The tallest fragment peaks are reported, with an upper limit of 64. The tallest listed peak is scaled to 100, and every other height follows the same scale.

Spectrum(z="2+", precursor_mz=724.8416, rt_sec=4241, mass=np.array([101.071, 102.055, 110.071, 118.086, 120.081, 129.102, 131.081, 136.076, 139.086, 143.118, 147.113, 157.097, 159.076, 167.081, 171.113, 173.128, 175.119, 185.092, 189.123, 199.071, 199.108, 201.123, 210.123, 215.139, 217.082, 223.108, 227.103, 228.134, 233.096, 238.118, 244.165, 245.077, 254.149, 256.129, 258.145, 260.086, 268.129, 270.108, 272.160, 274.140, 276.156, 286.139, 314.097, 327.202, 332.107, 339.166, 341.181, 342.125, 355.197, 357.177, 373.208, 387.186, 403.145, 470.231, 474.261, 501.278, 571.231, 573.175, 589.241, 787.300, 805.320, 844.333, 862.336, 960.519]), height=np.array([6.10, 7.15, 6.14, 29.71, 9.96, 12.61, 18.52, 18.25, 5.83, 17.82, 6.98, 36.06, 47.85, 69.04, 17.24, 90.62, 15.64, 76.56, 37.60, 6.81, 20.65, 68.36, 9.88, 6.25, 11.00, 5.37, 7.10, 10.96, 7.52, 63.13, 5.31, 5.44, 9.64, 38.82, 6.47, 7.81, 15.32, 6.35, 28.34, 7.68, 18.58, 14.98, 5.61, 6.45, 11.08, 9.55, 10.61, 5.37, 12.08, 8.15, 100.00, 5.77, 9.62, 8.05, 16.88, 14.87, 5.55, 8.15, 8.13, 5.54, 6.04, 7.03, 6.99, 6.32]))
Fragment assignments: y1 +V 118.09, y2 +A 189.12, y3 +S 276.16, y4 +P 373.21, b2 +SL 201.12, b3 +A 272.16, b8 805.32, b9 +G 862.34, y2-H2O 171.11, y3-H2O 258.15, y4-H2O 355.20, b3-H2O 254.15, b4-H2O 341.18, b9-H2O 844.33, a2 173.13, a3 244.17, int PSA-H2O 238.12, int PSA 256.13, int SDG 260.09, int DGL 286.14, int SED-H2O 314.10, int SED 332.11, int TPSA 357.18, int DGLT 387.19, int ASED 403.15, imm. E 102.06
Rank 1: SLASEDSDGLTPSAV (0.99)
Elemental formula: C59H97N15O27
Specificity: one end was not made by the enzyme
Stretches of unproven order: S1-L2, S4-D8, L10-T11

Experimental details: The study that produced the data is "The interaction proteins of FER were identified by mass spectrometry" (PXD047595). Sample species: Arabidopsis thaliana. Sample conditions: genotype: FER-GFP transgenic; treatment: FER-GFP pull-down. Peptides were generated by digestion with trypsin. Instrument and fragmentation method: Q Exactive Plus, HCD.